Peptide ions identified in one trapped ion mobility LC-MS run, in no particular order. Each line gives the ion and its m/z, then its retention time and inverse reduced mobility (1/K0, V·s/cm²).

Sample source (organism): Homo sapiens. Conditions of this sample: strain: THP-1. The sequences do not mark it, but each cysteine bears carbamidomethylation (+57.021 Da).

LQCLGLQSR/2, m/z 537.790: 28.4 min, 1/K0 0.865
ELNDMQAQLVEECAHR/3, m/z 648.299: 46.2 min, 1/K0 0.891
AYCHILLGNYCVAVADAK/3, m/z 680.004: 64.3 min, 1/K0 0.880
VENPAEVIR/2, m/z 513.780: 30.6 min, 1/K0 0.819
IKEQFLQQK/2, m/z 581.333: 16.3 min, 1/K0 0.909
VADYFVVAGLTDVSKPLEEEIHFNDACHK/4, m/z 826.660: 85.0 min, 1/K0 1.011
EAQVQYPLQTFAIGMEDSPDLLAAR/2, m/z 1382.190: 89.9 min, 1/K0 1.378
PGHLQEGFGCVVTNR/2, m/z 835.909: 34.2 min, 1/K0 1.047
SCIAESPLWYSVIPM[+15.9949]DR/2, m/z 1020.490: 82.9 min, 1/K0 1.158
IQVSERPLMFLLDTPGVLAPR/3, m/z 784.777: 88.3 min, 1/K0 0.945
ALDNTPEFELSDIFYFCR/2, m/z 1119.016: 91.5 min, 1/K0 1.199
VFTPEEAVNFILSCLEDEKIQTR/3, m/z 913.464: 95.2 min, 1/K0 1.050
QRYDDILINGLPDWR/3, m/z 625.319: 77.6 min, 1/K0 0.826
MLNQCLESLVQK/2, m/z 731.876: 63.5 min, 1/K0 1.000
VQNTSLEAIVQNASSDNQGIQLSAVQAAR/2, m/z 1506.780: 80.3 min, 1/K0 1.451
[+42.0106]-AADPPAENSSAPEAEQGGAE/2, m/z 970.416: 24.9 min, 1/K0 1.093
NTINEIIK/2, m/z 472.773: 33.4 min, 1/K0 0.819
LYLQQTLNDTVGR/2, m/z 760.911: 59.1 min, 1/K0 1.026
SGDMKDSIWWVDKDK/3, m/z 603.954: 49.1 min, 1/K0 0.870
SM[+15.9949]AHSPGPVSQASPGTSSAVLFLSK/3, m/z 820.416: 57.8 min, 1/K0 0.948
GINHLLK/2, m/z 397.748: 11.9 min, 1/K0 0.772
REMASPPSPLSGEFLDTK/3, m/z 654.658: 60.7 min, 1/K0 0.844
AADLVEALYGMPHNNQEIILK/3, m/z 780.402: 79.7 min, 1/K0 0.919
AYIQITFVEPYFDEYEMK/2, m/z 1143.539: 88.4 min, 1/K0 1.261
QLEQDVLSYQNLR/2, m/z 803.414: 61.1 min, 1/K0 1.021
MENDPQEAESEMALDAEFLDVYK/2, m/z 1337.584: 86.1 min, 1/K0 1.341
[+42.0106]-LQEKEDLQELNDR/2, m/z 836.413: 38.5 min, 1/K0 1.056
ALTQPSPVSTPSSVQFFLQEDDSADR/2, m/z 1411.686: 80.8 min, 1/K0 1.349
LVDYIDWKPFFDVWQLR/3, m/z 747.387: 93.0 min, 1/K0 0.891
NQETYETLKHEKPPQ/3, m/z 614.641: 16.0 min, 1/K0 0.901
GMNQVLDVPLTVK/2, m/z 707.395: 70.7 min, 1/K0 0.982
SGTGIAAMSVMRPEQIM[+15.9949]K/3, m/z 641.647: 51.0 min, 1/K0 0.854
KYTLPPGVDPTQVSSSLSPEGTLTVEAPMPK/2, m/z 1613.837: 78.5 min, 1/K0 1.493